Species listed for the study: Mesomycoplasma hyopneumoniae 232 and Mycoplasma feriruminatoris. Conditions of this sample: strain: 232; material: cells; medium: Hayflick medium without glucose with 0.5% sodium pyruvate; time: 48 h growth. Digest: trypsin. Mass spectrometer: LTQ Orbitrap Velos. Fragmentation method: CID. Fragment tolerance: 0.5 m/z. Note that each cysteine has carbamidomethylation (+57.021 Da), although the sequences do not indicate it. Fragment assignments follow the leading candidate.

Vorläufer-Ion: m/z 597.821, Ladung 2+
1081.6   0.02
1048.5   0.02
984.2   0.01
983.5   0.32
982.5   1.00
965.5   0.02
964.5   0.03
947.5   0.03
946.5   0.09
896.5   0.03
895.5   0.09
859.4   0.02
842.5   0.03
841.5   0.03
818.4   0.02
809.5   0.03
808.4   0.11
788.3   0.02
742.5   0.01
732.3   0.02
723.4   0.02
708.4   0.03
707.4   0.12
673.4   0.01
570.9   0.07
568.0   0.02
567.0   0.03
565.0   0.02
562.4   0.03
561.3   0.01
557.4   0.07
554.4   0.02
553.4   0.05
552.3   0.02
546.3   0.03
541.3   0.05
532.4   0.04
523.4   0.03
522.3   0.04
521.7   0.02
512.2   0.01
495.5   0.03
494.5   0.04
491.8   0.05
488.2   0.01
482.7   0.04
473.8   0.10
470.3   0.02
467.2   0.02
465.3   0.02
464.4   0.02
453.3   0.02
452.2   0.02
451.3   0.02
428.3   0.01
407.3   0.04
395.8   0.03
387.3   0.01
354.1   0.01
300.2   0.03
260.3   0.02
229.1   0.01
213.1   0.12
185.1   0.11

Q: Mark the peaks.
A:
a2 185.1
b2 213.1
y2 260.3
b3 300.2
y3 407.3
b5-H2O 470.3
b5 488.2
y9(2+) 491.8
y4 522.3
y10(2+) 541.3
b7 673.4
y6 707.4
y6 iso1 708.4
b8 788.3
y7 808.4
y7 iso1 809.5
y8 895.5
y8 iso1 896.5
y9-H2O 964.5
y9 982.5
y9 iso1 983.5
b10 1048.5

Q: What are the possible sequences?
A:
  LVSSTNADFIK (0.99)

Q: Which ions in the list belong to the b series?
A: b2, b3, b5, b7, b8 and b10.